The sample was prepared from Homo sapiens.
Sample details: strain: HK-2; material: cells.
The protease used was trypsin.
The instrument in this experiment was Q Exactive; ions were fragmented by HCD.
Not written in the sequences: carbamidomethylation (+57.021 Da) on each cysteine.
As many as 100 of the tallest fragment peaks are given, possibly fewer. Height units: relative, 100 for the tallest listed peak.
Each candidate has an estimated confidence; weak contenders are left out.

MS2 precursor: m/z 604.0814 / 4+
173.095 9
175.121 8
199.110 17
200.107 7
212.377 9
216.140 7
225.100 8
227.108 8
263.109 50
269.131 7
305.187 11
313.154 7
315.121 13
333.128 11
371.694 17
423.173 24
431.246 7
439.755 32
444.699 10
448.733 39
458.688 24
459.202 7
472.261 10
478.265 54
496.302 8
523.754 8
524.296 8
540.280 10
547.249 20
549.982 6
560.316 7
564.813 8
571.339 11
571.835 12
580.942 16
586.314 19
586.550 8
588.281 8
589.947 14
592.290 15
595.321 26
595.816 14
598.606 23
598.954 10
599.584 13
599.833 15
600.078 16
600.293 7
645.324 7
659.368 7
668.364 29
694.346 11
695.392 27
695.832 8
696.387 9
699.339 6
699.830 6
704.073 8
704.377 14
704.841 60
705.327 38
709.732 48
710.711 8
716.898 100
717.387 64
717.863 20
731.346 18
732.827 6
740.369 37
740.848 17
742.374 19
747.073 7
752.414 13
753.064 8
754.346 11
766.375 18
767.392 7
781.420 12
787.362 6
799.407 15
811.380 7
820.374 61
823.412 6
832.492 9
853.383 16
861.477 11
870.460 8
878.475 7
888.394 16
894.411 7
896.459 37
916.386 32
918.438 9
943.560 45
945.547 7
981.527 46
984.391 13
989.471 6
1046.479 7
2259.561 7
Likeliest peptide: ASQPRPESKPESQIPPQRPQR - 0.99
Modified residues: none | Molecular formula: C102H169N35O33 | Mass error: +14.2 ppm | Share of listed intensity explained: 31% | Protein match: Ras GTPase-activating protein-binding protein 1 (G3BP1, Q13283) | Protein's organism: Homo sapiens | Measured neutral mass: 2412.296 Da | Termini: one end was not made by the enzyme
What each peak is:
175.121  y1
269.131  b3-H2O
313.154  int(SQP)
431.246  y7-NH3++
439.755  y7++
478.265  y12+++
496.302  y8++
540.280  b5
549.982  y14+++
560.316  y9++
595.321  y10-NH3++
599.584  precursor-H2O++++
599.833  precursor-NH3++++
659.368  y11-H2O++
668.364  y11++
695.392  int(PRPESK)
704.377  b19+++
709.732  y18+++
716.898  y12++
747.073  b20+++
752.414  y19+++
766.375  b7
781.420  y20+++
861.477  y7-NH3
981.527  b9